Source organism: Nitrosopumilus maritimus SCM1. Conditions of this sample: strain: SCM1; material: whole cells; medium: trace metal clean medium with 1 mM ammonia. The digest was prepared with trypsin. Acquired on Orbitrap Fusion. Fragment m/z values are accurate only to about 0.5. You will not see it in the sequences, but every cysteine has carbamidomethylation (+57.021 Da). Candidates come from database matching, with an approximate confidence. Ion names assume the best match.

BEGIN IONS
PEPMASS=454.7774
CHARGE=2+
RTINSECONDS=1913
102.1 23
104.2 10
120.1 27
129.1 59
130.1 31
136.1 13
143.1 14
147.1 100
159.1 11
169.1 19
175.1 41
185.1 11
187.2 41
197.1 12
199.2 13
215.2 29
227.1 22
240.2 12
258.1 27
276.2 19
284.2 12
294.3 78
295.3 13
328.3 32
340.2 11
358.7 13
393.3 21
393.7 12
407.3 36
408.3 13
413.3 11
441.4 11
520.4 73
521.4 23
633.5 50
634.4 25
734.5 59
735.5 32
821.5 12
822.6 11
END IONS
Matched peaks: Imm-F (120.1), y1-H2O (129.1), y1 or a2 (147.1), b2 (175.1), b3-H2O (258.1), b3 (276.2), y2 (294.3), y3 (407.3), y3 M+1 (408.3), y4 (520.4), y4 M+1 (521.4), y5 (633.5), y5 M+1 (634.4), y6 (734.5), y6 M+1 (735.5), y7 (821.5)
Ranked matches: {"SSTLLLFK": "almost certain"}
Modified residues: none
Formula: C43H73N9O12
Monoisotopic mass: 907.5379 Da
Error: +2.6 ppm
Backbone bonds with an ion: 6 of 7
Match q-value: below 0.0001
Observed mass: 907.540 Da
Stretches of unproven order: F7-K8